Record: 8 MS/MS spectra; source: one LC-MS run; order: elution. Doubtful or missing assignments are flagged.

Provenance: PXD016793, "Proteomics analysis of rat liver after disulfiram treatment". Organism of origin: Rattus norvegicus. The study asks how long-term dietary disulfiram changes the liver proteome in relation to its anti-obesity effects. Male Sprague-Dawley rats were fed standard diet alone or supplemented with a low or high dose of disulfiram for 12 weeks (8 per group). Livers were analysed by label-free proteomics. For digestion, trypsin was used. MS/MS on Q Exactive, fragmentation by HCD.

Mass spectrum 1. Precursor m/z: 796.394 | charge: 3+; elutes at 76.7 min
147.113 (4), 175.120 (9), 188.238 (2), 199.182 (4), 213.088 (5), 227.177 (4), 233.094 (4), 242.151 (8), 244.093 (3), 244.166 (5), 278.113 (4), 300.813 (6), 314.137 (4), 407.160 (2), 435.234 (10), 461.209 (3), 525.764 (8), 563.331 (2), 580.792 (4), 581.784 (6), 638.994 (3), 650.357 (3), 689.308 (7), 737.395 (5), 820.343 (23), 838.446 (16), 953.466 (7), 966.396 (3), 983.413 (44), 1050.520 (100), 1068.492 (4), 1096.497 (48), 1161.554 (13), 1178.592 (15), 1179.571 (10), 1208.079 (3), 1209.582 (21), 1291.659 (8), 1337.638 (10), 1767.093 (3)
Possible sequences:
1. KGGETSEMYLIQPDTSSKPYR | near certain, 99%
Mods: none; Molecular formula: C103H163N27O36S; Calculated monoisotopic mass: 2386.1475 Da
Fragment matches: 175.12 y1, 199.18 int(LI-28), 213.09 int(PD), 227.18 int(LI), 242.15 int(IQ), 244.09 int(GGE), 314.14 int(PDT), 435.23 y3, 525.76 y9^2, 563.33 y4, 580.79 y10-18^2, 650.36 y5, 689.31 b7, 737.40 y6, 820.34 b8, 838.45 y7, 953.47 y8, 966.40 b9-17, 983.41 b9, 1050.52 y9, 1096.50 b10, 1161.55 y10-17, 1178.59 y10, 1209.58 b11, 1291.66 y11, 1337.64 b12

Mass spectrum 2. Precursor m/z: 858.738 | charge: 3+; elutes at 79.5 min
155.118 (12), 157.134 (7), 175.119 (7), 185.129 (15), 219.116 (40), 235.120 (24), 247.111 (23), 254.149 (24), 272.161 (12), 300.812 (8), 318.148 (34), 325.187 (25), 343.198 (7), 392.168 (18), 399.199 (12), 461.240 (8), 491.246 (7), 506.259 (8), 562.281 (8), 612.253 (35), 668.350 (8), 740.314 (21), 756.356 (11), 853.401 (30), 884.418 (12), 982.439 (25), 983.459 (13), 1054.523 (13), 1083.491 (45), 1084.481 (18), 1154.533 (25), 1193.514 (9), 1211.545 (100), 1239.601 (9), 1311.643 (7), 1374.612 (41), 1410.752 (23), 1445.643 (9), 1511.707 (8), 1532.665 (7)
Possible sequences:
1. HPEMADQAHM[Oxidation]PFTNAVIHEVQR | toss-up, 40%
2. HPEM[Oxidation]ADQAHMPFTNAVIHEVQR | long shot, 20%
Fragment matches (first sequence): 175.12 y1, 235.12 b2, 668.35 y5, 1410.75 y12
Likely interfering peptide: LASAYGATELQGYC[Carbamidomethyl]GR, charge 2, m/z 858.91; its peaks: 185.13 b2, 272.16 b3, 343.20 b4, 392.17 y3, 506.26 b5, 612.25 y5, 740.31 y6, 853.40 y7, 982.44 y8, 1083.49 y9, 1154.53 y10, 1211.55 y11, 1374.61 y12, 1445.64 y13

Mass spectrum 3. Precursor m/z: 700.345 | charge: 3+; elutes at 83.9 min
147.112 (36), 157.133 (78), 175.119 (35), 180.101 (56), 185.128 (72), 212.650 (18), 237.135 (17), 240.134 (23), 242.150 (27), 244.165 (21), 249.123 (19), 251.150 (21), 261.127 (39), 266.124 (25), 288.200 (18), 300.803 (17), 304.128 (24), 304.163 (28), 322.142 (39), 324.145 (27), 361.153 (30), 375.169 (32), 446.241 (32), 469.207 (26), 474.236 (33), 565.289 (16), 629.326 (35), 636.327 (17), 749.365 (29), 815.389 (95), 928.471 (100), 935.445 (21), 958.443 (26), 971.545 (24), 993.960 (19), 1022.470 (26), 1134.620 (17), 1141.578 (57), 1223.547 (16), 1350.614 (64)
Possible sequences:
1. LALQWHPDNFQSEEEKK | very likely, 90%
Mods: none; Molecular formula: C94H139N25O30; Calculated monoisotopic mass: 2098.0120 Da
Fragment matches: 147.11 y1, 157.13 a2, 185.13 b2, 565.29 int(LQWH), 749.37 y6, 1350.61 y11

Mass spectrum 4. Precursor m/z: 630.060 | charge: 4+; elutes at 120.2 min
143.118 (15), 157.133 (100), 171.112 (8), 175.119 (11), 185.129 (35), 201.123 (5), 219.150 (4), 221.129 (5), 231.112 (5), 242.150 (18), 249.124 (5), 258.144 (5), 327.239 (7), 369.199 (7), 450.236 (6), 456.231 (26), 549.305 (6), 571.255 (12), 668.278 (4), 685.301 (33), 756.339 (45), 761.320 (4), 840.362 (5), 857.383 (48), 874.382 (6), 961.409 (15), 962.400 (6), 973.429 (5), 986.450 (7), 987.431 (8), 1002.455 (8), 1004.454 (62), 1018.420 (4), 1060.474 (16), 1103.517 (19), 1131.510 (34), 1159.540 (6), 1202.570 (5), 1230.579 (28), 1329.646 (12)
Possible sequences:
1. ALGISPFHEYAEVVFTANDSGHR | near certain, 99%
Mods: none; Molecular formula: C113H165N31O35; Calculated monoisotopic mass: 2516.2084 Da
Fragment matches: 143.12 int(LG-28), 157.13 a2, 171.11 int(LG), 175.12 y1, 185.13 b2, 201.12 int(IS), 221.13 int(FT-28), 231.11 int(FT-18), 242.15 b3, 249.12 int(FT), 258.14 int(GIS), 369.20 y3, 456.23 y4, 571.26 y5, 668.28 y6-17, 685.30 y6, 756.34 y7, 840.36 y8-17, 857.38 y8, 986.45 y9-18, 987.43 y9-17, 1004.45 y9, 1103.52 y10

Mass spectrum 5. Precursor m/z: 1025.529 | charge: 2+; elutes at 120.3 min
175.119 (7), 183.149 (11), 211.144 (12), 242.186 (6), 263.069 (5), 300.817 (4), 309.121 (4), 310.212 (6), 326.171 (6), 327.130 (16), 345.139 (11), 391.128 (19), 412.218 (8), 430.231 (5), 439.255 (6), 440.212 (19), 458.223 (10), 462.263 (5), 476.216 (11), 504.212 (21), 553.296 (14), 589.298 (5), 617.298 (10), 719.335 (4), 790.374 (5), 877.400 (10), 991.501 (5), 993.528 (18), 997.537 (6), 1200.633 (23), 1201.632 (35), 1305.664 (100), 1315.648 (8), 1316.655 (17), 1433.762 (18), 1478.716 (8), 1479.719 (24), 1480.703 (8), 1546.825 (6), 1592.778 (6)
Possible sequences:
1. DM[Oxidation]AGLLKPAAC[Carbamidomethyl]TMLVSSLR | very likely, 90%
Mods: oxidation on M2 and carbamidomethylation on C11; Molecular formula: C86H152N24O27S3; Calculated monoisotopic mass: 2049.0421 Da
Fragment matches: 175.12 y1, 263.07 b2, 327.13 b4-64, 391.13 b4, 440.21 b5-64, 462.26 y4, 476.22 a5, 504.21 b5, 553.30 b6-64, 589.30 a6, 617.30 b6, 993.53 parent-64^2, 1305.66 y12, 1433.76 y13

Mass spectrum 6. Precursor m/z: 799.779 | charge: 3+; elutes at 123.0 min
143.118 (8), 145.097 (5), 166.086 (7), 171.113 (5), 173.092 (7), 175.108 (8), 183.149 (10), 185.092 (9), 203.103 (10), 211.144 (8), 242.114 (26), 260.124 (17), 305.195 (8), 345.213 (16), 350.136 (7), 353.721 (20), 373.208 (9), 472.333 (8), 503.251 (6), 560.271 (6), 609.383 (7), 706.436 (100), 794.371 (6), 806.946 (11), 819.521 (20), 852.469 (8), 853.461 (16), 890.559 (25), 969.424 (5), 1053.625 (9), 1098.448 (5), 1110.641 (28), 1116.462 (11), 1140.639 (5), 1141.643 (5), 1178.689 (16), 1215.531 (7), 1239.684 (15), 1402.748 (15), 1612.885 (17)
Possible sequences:
1. TAIGSFNGALSTVPVHNLGTTVIK | toss-up, 60%
Fragment matches: 145.10 a2, 173.09 b2, 1178.69 y11
Likely interfering peptide: TTGIVM[Oxidation]DSGDGVTHTVPIYEGYALPHAILR, charge 4, m/z 800.66; its peaks: 203.10 b2, 260.12 b3, 373.21 b4, 609.38 y5, 706.44 y6, 819.52 y7, 890.56 y8, 1053.63 y9, 1110.64 y10, 1239.68 y11, 1402.75 y12, 1612.89 y14

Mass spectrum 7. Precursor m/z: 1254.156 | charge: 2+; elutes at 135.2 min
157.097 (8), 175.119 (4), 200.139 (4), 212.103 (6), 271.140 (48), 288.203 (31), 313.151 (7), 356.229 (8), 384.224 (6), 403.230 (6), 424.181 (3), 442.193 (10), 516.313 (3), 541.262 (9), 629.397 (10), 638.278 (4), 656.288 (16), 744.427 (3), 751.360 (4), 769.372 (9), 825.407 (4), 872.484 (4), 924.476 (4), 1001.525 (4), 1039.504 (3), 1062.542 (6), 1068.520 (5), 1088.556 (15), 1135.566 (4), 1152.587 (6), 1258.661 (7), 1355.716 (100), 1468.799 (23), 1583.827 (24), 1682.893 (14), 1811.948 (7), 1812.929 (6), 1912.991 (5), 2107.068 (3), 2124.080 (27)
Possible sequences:
1. GVNLPNTEVDLPGLSEQDLLDLR | near certain, 99%
Mods: none; Molecular formula: C108H179N29O39; Calculated monoisotopic mass: 2506.2915 Da
Fragment matches: 157.10 b2, 175.12 y1, 212.10 int(PN), 271.14 b3, 288.20 y2, 313.15 int(PNT), 356.23 a4, 384.22 b4, 403.23 y3, 442.19 int(PNTE), 516.31 y4, 541.26 int(PNTEV), 629.40 y5, 656.29 int(PNTEVD), 744.43 y6, 825.41 b8, 872.48 y7, 924.48 b9, 1001.53 y8, 1039.50 b10, 1062.54 y19^2, 1088.56 y9, 1135.57 b11-17, 1152.59 b11, 1258.66 y11, 1355.72 y12, 1468.80 y13, 1583.83 y14, 1682.89 y15, 1811.95 y16, 1912.99 y17, 2107.07 y19-17, 2124.08 y19

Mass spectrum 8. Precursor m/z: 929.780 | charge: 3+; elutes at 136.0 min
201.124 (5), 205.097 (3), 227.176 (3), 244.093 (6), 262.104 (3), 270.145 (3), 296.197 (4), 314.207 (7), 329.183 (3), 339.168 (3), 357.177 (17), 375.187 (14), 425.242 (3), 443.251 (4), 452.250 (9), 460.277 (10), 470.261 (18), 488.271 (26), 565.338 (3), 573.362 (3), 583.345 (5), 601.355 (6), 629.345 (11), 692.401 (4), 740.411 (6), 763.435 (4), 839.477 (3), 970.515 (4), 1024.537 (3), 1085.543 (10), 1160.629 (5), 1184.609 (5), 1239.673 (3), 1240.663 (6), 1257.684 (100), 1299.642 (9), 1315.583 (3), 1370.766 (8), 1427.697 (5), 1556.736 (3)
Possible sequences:
1. SIQEVLIEMTDGGVDFSFEC[Carbamidomethyl]IGNVK | toss-up, 60%
Fragment matches: 201.12 b2, 329.18 b3, 1315.58 y11